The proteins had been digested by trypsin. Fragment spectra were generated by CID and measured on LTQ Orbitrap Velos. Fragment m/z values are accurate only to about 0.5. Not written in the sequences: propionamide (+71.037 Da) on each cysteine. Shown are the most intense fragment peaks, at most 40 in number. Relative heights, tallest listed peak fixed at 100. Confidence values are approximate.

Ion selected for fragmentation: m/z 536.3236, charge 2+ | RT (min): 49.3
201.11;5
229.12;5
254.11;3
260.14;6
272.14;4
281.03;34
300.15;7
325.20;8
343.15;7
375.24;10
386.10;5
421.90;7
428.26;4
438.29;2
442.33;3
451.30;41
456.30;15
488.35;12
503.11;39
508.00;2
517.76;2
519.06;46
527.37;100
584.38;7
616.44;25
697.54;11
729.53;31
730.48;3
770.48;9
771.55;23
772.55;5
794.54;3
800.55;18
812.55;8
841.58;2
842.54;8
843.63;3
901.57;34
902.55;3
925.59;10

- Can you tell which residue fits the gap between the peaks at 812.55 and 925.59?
  The residue mass of leucine or isoleucine (L/I) is 113.08, which matches the gap of 113.04.

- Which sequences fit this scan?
  GITAIQLDLK
Estimated probability: 99%

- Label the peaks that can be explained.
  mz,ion
260.14,y2
375.24,y3
488.35,y4
616.44,y5
729.53,y6
800.55,y7
901.57,y8
451.30,y8(2+)
508.00,y9(2+)
272.14,b3
343.15,b4
456.30,b5
584.38,b6
697.54,b7
812.55,b8
925.59,b9
442.33,y8-18(2+)
254.11,b3-18
325.20,b4-18
438.29,b5-18
794.54,b8-18
428.26,a5
527.37,prec-18(2+)
730.48,y6 M+1
902.55,y8 M+1

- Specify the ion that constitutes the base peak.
  Peak m/z 527.37 -> prec-18(2+): the whole peptide after loss of water.

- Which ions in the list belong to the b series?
  b3, b4, b5, b6, b7, b8 and b9.